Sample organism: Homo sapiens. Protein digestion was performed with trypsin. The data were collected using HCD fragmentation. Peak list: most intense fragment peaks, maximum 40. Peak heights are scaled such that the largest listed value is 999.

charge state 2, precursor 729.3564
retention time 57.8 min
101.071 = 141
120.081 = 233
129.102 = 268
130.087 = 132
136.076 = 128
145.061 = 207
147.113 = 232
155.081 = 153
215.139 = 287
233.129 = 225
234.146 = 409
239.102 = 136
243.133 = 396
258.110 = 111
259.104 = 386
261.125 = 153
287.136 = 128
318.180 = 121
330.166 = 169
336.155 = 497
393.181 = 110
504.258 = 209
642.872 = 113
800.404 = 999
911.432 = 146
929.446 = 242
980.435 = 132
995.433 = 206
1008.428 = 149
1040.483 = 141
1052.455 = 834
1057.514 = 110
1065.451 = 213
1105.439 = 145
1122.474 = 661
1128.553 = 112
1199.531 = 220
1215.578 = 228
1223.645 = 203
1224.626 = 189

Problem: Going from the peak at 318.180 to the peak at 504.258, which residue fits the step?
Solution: A gap of 186.078 fits tryptophan (W), residue mass 186.079.

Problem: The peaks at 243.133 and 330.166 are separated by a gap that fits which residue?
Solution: The step is 87.033; serine (S) has residue mass 87.032 and matches it.

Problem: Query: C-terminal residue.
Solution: It is lysine (K).

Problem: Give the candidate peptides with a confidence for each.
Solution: LESAQEPAGAWGNK
Match confidence: 0.99
Next best: n/a

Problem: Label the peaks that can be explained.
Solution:
immonium Q 101.071
y1-H2O+ 129.102
y1-NH3+ 130.087
y1+ 147.113
a2+ 215.139
b2+ 243.133
internal-SAQ 287.136
y3+ 318.180
b3+ 330.166
y4+ 504.258
y8+ 800.404
y9-H2O+ 911.432
y9+ 929.446
y10-NH3+ 1040.483
y10+ 1057.514
y11+ 1128.553
y12+ 1215.578

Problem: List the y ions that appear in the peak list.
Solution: y1, y3, y4, y8, y9, y10, y11 and y12.